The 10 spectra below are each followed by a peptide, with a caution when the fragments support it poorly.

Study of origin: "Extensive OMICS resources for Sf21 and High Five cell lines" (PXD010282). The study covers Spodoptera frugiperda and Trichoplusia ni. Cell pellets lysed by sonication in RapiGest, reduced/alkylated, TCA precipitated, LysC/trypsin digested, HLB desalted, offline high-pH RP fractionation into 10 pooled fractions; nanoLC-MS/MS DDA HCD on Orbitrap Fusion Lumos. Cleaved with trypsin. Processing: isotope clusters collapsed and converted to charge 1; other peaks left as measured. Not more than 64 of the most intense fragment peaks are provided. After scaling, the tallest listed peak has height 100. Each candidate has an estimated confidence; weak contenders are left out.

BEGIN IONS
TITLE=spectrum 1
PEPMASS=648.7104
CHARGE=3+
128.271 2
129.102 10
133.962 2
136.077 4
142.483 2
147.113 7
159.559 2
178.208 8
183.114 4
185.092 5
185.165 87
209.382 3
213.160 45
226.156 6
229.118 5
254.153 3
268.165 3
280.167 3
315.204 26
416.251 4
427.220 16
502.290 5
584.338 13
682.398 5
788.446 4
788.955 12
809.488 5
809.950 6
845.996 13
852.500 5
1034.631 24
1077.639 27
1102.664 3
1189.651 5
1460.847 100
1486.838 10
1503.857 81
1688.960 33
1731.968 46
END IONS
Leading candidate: LVLDPSLEPKPK[Carbamyl]PATPAK
Probability correct: 0.40
Other contenders: LVLDPSLEPK[Carbamyl]PKPATPAK - 0.35; [Carbamyl]-LVLDPSLEPKPKPATPAK - 0.10
The peaks do not settle the modification site.
Ions assigned for the leading candidate:
147.113	y_1+
315.204	y_3+
416.251	y_4+
584.338	y_6+
852.500	y_8+
1077.639	y_10+
1503.857	y_14+
809.950	y_15++
1731.968	y_16+
213.160	b_2+
129.102	y_1-H2O+
1189.651	y_11-NH3+
1486.838	y_14-NH3+
185.165	a_2+
185.092	int(PS)
226.156	int(PK)
229.118	int(LD)
427.220	int(PSLE)

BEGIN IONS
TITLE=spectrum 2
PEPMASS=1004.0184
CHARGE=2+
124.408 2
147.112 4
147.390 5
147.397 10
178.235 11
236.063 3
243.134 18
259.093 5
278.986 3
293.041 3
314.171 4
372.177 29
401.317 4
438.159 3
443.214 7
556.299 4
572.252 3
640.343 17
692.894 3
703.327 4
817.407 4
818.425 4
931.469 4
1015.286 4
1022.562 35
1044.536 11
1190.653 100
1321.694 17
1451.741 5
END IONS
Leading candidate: IEELAEMPAPTAIHENIK via the M+1 peak
Probability correct: 0.90
Other contenders: none found
Modified residues: none
Protein: 39S ribosomal protein L37, mitochondrial (LOC113504867, A0A7E5WS78)
Ions assigned:
147.112	y_1+
640.343	y_5+
1022.562	y_9+
1190.653	y_11+
1321.694	y_12+
243.134	b_2+
372.177	b_3+
556.299	b_5+
259.093	int(EE)
314.171	int(ELA)
443.214	int(EELA)

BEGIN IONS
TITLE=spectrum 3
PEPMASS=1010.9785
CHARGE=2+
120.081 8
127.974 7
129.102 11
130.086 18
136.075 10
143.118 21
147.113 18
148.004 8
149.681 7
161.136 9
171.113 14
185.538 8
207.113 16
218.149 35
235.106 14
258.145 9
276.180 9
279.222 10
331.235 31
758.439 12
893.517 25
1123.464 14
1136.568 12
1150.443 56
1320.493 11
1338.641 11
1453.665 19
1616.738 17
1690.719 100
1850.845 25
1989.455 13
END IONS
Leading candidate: AVSFYDSDQDIGLAADLAK and a sodium ion in place of a proton (+21.982 Da), position not fixed by the fragments
Probability correct: 0.90
Other contenders: none found
Protein: RNA helicase (LOC113495046, A0A7E5VM76)
Ions assigned:
147.113	y_1+
218.149	y_2+
331.235	y_3+
758.439	y_8+
1338.641	y_13+
1453.665	y_14+
1616.738	y_15+
1850.845	y_17+
171.113	b_2+
258.145	b_3+
1690.719	b_16+
129.102	y_1-H2O+
130.086	y_1-NH3+
143.118	a_2+
207.113	int(SF-CO)
235.106	int(SF)
120.081	F immonium
136.075	Y immonium

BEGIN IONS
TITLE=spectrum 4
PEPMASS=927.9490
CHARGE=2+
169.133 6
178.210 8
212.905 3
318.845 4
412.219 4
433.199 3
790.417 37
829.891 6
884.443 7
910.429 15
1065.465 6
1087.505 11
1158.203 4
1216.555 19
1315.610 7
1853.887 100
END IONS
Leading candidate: PVTNQVEC[Carbamidomethyl]HPYLNQR
Probability correct: 0.90
Other contenders: none found
Modified residues: carbamidomethylation on C8
Protein: Alcohol dehydrogenase [NADP(+)]-like isoform X1 (LOC113492328, A0A7E5VBD0)
Ions assigned:
790.417	y_6+
1087.505	y_8+
1216.555	y_9+
1315.610	y_10+
829.891	y_13++
412.219	b_4+
1065.465	b_9+
169.133	a_2+

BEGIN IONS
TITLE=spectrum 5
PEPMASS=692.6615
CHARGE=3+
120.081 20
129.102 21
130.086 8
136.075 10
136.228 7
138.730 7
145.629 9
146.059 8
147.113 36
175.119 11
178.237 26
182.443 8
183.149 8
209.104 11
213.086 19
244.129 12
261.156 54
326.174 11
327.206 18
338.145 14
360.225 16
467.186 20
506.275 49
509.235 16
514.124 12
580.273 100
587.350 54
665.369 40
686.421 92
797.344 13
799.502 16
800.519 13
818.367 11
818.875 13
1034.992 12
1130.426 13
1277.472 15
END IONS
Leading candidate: DPINDGGQW[Dioxidation]DM[Oxidation]IVNLVNK
Probability correct: 0.85
Other contenders: none found
Modified residues: dioxidation on W9 and oxidation on M11
Ions assigned:
147.113	y_1+
261.156	y_2+
360.225	y_3+
587.350	y_5+
686.421	y_6+
799.502	y_7+
818.875	y_14++
213.086	b_2+
326.174	b_3+
797.344	b_8+
1130.426	b_10+
1277.472	b_11+
129.102	y_1-H2O+
130.086	y_1-NH3+
244.129	y_2-NH3+

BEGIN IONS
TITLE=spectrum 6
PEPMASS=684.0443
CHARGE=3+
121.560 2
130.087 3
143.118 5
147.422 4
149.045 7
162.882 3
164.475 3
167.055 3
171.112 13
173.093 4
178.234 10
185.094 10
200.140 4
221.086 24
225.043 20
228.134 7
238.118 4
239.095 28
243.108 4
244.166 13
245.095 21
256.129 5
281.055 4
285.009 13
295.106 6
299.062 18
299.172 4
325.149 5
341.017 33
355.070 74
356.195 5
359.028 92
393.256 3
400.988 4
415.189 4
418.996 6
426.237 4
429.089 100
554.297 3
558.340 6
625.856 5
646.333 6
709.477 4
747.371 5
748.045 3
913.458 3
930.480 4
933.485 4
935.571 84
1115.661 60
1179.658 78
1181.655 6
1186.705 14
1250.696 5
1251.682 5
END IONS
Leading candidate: VATTAQNIAPM[Oxidation]PEIRPVPK via the M+1 peak
Probability correct: 0.80
Other contenders: VATTAQNIAP[Oxidation]MPEIRPVPK via the M+1 peak - 0.05
The peaks do not settle the modification site.
Protein: Uncharacterized protein LOC113503390 (LOC113503390, A0A7E5WL96)
Ions assigned for the leading candidate:
244.166	y_2+
709.477	y_6+
935.571	y_8+
1179.658	y_10+
1250.696	y_11+
625.856	y_11++
171.112	b_2+
130.087	y_1-NH3+
1115.661	y_10-CH4SO+
1186.705	y_11-CH4SO+
426.237	b_5-H2O+
554.297	b_6-H2O+
143.118	a_2+
299.172	int(NIA)
356.195	int(QNI)

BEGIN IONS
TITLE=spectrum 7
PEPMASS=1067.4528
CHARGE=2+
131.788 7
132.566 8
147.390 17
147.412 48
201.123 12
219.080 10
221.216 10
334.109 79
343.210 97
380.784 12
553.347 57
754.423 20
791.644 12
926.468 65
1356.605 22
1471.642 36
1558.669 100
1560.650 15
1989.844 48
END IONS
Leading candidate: SMDLESDSNNN[Deamidated]GDSNPLPAR
Probability correct: 0.80
Other contenders: SMDLESDSN[Deamidated]NNGDSNPLPAR - 0.05
The peaks do not settle the modification site.
Protein: Dedicator of cytokinesis protein 1 isoform X1 (LOC113495489, A0A7E5VP45)
Ions assigned for the leading candidate:
343.210	y_3+
553.347	y_5+
754.423	y_7+
926.468	y_9+
1356.605	y_13+
1471.642	y_14+
1558.669	y_15+
219.080	b_2+
334.109	b_3+

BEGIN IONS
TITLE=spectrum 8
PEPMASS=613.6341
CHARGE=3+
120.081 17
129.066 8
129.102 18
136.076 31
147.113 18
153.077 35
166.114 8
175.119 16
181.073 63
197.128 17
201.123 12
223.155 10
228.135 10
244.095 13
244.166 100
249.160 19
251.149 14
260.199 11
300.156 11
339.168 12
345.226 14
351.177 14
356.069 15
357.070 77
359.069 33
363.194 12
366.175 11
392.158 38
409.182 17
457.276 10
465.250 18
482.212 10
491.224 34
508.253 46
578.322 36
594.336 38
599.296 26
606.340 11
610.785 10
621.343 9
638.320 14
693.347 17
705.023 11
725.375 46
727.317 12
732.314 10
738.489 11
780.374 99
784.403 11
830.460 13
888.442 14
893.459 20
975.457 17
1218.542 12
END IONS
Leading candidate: [Carbamyl]-HLDVINESYMHNVPK
Probability correct: 0.85
Other contenders: none found
Modified residues: carbamylation on the N-terminus
Protein: BolA-like protein DDB_G0274169 (LOC113500454, A0A7E5W9B6)
Ions assigned:
147.113	y_1+
244.166	y_2+
457.276	y_4+
594.336	y_5+
725.375	y_6+
363.194	y_6++
888.442	y_7+
975.457	y_8+
1218.542	y_10+
181.073	b_1+
409.182	b_3+
508.253	b_4+
621.343	b_5+
129.102	y_1-H2O+
153.077	a_1+
351.177	int(HNV)
136.076	Y immonium

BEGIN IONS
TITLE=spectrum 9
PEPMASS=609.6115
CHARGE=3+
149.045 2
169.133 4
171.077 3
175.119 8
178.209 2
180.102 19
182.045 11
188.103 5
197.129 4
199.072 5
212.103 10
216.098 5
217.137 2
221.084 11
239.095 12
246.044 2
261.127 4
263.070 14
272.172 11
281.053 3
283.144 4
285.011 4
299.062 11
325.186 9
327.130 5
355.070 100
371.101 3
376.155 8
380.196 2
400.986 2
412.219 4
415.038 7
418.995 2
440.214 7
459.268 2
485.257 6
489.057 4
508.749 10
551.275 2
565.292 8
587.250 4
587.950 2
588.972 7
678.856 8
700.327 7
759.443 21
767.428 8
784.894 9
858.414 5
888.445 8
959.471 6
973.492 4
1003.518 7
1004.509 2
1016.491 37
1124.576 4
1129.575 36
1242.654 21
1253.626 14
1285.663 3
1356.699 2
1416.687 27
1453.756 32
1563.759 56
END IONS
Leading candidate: DM[Oxidation]FYELEDDRAHLR via the M+1 peak
Probability correct: 0.75
Other contenders: none found
Ions assigned:
175.119	y_1+
767.428	y_6+
1124.576	y_9+
1253.626	y_10+
1416.687	y_11+
1563.759	y_12+
263.070	b_2+
199.072	b_2-CH4SO+

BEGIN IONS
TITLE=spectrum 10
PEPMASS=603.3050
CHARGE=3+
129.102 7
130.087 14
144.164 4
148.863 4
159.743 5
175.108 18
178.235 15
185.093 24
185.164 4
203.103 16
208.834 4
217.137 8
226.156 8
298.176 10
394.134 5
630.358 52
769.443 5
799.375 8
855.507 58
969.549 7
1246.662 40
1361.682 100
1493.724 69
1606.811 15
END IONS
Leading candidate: TTLMN[Deamidated]GGYNPKPTVASR
Probability correct: 0.90
Other contenders: none found
Modified residues: deamidation on N5
Protein: LIM domain-containing protein jub (LOC113493261, A0A7E5VF89)
Ions assigned:
630.358	y_6+
855.507	y_8+
969.549	y_9+
1246.662	y_12+
1361.682	y_13+
203.103	b_2+
185.093	b_2-H2O+
298.176	b_3-H2O+
175.108	a_2+
226.156	int(PK)